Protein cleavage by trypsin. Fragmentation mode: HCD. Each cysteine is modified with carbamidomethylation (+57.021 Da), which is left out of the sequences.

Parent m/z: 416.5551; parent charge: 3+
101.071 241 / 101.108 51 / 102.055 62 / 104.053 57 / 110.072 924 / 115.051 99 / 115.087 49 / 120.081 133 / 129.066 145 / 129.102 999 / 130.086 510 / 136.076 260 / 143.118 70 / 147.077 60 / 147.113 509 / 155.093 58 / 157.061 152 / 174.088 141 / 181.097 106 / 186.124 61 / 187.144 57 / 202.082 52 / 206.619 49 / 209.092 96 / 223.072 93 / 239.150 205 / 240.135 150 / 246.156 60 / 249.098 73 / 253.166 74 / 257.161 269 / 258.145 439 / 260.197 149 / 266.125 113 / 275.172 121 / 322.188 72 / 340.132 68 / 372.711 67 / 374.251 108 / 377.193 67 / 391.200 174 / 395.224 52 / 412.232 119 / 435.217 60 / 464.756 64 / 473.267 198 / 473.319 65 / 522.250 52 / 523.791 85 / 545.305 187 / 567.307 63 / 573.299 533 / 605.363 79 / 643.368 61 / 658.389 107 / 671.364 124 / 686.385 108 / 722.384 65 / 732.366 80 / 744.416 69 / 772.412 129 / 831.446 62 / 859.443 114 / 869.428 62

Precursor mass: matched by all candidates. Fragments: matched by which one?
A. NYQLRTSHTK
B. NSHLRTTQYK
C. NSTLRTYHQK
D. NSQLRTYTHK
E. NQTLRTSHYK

Answer: C

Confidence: secure, 99%
Interpreted peaks: 101.071 (Q immonium), 101.108 (K immonium), 110.072 (H immonium), 129.102 (y1-H2O), 130.086 (y1-NH3), 136.076 (Y immonium), 147.113 (y1), 174.088 (a2), 202.082 (b2), 206.619 (y3++), 257.161 (y2-H2O), 258.145 (y2-NH3), 275.172 (y2), 412.232 (y3), 464.756 (y7-NH3++), 473.267 (y7++), 523.791 (y8++), 567.307 (y9++)